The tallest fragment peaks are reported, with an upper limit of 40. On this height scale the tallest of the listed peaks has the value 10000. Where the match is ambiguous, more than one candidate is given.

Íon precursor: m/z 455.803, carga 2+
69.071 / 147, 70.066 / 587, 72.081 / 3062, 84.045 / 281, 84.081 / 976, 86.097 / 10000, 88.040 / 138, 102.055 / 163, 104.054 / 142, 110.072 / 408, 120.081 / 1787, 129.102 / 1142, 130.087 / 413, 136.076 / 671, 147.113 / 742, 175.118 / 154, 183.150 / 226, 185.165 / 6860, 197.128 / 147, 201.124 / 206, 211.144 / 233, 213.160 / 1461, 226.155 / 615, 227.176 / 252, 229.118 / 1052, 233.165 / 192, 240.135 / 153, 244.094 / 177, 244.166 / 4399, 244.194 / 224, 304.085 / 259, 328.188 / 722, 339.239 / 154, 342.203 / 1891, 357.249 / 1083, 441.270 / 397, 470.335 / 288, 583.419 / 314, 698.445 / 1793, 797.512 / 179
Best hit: LVDLILPK, 65%; else LVDIILPK, 30%
Precursor neutral mass: 909.591 Da
Annotation (best match): {"y1": 147.113, "y2": 244.166, "y3": 357.249, "y4": 470.335, "y5": 583.419, "y6": 698.445, "y7": 797.512, "b2": 213.160, "b3": 328.188, "b4": 441.270, "y1-H2O": 129.102, "y1-NH3": 130.087, "y2-H2O": 226.155, "y3-H2O": 339.239, "a2": 185.165, "int LP-CO": 183.150, "int DL-CO": 201.124, "int LP": 211.144, "int LI": 227.176, "int DL": 229.118, "int DLI": 342.203, "Imm-P": 70.066, "Imm-V": 72.081, "Imm-K-NH3": 84.081, "Imm-L/I": 86.097, "Imm-D": 88.040}

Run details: Sample organism: Maribacter sp. MAR_2009_72. Recorded for this sample: strain: MAR_2009_72 (DSM 29384); material: cells; medium: HaHa_100V with 0.3 g/L casamino acids; treatment: galactose; dose: 2 g/L; time: harvest at OD600 0.25. Enzymatic digestion was performed using trypsin. The peptide ions were fragmented by HCD; the mass spectrometer was Q Exactive HF.